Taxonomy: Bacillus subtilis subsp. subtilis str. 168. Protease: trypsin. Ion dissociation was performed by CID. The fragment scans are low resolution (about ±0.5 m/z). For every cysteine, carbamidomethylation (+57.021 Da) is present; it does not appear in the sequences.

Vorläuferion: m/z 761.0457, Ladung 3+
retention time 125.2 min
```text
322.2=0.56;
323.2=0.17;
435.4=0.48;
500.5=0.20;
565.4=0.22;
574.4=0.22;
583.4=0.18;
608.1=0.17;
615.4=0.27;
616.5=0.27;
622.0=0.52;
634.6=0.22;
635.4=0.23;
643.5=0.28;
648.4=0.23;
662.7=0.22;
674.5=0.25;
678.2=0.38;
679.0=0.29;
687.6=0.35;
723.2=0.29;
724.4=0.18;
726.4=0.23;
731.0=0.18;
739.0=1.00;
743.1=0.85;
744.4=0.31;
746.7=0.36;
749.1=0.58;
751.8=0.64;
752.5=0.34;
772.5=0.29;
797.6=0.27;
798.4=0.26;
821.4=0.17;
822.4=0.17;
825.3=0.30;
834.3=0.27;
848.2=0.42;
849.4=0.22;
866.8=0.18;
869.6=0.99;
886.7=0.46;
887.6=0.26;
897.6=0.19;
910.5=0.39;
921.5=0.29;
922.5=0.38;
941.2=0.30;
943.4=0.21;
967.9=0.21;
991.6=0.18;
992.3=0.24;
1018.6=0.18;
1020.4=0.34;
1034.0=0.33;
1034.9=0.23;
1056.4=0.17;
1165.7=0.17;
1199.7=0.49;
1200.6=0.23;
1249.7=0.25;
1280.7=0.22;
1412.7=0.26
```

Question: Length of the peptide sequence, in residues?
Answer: The peptide is 21 residues long.

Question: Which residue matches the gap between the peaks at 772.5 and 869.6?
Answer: Here the gap is 97.1, a match for proline (P) with its residue mass of 97.1.

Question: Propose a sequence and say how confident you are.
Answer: AEAEDVYELNDYPGVSLGLVK [near certain, 99%]

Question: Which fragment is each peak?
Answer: 435.4 = y9^2+, 565.4 = y11-H2O^2+, 574.4 = y11^2+, 615.4 = b6, 616.5 = y6, 687.6 = y13^2+, 752.5 = y14^2+, 772.5 = y8, 834.3 = y15^2+, 869.6 = y9, 941.2 = y17^2+, 1018.6 = b19^2+, 1020.4 = b9, 1249.7 = b11, 1412.7 = b12